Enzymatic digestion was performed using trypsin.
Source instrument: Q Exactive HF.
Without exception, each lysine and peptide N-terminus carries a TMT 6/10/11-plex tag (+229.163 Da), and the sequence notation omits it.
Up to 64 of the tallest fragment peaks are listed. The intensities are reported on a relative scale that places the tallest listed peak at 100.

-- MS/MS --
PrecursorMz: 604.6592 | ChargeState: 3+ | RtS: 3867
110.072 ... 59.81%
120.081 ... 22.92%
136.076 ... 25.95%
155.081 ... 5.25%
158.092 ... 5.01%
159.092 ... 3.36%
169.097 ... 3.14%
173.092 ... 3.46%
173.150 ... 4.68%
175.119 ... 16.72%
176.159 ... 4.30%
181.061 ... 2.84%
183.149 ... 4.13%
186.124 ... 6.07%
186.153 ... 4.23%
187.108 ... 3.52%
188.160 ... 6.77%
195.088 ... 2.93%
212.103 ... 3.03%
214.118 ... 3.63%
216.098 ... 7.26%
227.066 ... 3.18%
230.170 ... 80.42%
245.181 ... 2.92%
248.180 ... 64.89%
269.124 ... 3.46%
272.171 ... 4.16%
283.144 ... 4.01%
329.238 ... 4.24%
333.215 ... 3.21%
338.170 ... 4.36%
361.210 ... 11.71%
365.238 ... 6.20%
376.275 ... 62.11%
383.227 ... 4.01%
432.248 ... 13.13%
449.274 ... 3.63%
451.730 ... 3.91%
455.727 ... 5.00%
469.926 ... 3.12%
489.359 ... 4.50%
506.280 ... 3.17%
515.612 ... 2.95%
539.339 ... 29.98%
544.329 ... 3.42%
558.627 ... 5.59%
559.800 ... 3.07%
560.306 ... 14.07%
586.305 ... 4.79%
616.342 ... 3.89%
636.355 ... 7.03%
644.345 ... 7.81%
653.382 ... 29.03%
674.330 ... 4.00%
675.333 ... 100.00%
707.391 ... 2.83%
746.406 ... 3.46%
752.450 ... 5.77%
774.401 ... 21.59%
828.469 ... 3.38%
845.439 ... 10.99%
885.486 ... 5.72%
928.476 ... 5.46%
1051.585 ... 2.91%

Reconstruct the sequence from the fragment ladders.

Precursor at m/z 604.6592 and 3+, hence neutral mass 1810.956 Da.

y series from the C-terminal end, starting value H2O + H+ (19.018):
y1 376.275: +357.257 = K(+229.16)
y2 539.339: +163.064 = Y
y3 653.382: +114.043 = N
y4 752.450: +99.068 = V
What is left from the last y ion to MH+: 1059.51 = residues left unassigned

b series, read from the N-terminus, starting from a proton (1.007):
b1 361.210: +360.203 = M with the terminal +229.16
b2 432.248: +71.038 = A
b3 560.306: +128.058 = Q
b4 675.333: +115.027 = D
b5 774.401: +99.068 = V
b6 845.439: +71.038 = A

b 845.439 plus y 752.450 differs from the neutral mass plus two protons by 215.08 = a gap that fits N + T, or Q + S (order open)

Sequence with mass gaps: MAQDVA[215.08 Da]VNYK.

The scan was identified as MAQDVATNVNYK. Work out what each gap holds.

- TN: calculated 215.091, observed 215.08
Calculated mass 1810.965 Da; observed 1810.956 Da.

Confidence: 99%
Assignments:
| m/z | ion |
|---|---|
| 376.275 | y1 |
| 539.339 | y2 |
| 653.382 | y3 |
| 752.450 | y4 |
| 361.210 | b1 |
| 432.248 | b2 |
| 560.306 | b3 |
| 675.333 | b4 |
| 774.401 | b5 |
| 845.439 | b6 |
| 636.355 | y3-17 |
| 928.476 | b7-18 |
| 333.215 | a1 |
| 746.406 | a5 |
| 155.081 | internal-AT-18 |
| 173.092 | internal-AT |
| 186.124 | internal-NV-28 |
| 214.118 | internal-NV |
| 216.098 | internal-TN |
| 136.076 | imm(Y) |
| 230.170 | tag ion |